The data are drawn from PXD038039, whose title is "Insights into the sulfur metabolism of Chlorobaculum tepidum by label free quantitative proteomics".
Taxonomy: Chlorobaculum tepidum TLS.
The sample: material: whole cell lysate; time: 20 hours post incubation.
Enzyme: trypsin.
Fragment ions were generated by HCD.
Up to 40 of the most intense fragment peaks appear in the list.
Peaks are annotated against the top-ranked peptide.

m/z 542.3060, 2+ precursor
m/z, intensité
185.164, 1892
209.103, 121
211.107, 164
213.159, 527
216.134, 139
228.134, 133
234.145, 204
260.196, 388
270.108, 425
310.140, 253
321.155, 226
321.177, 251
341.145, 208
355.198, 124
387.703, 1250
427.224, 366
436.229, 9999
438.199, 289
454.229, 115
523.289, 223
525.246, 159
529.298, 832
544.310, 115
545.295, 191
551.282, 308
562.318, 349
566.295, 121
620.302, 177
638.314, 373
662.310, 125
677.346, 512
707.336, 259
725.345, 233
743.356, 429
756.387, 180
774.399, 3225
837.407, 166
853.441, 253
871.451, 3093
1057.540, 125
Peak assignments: 234.145 is y2, 321.177 is y3, 562.318 is y5, 677.346 is y6, 774.399 is y7, 387.703 is y7 2+, 871.451 is y8, 436.229 is y8 2+, 213.159 is b2, 216.134 is y2-H2O, 544.310 is y5-H2O, 545.295 is y5-NH3, 756.387 is y7-H2O, 853.441 is y8-H2O, 427.224 is y8-H2O 2+, 185.164 is a2, 310.140 is internal PPD, 341.145 is internal PDQ, 438.199 is internal PPDQ, 454.229 is internal PDQL, 551.282 is internal PPDQL, 638.314 is internal PPDQLS
Assignment: LVPPDQLSSK (prob. 99%)
Modified residues: none; Precursor mass error: +0.3 ppm; Share of listed intensity explained: 84%; Bonds covered: 6 of 9; Taxon: Chlorobaculum tepidum; Order not fixed by the main ion series: L1-V2, Q6-L7, S9-K10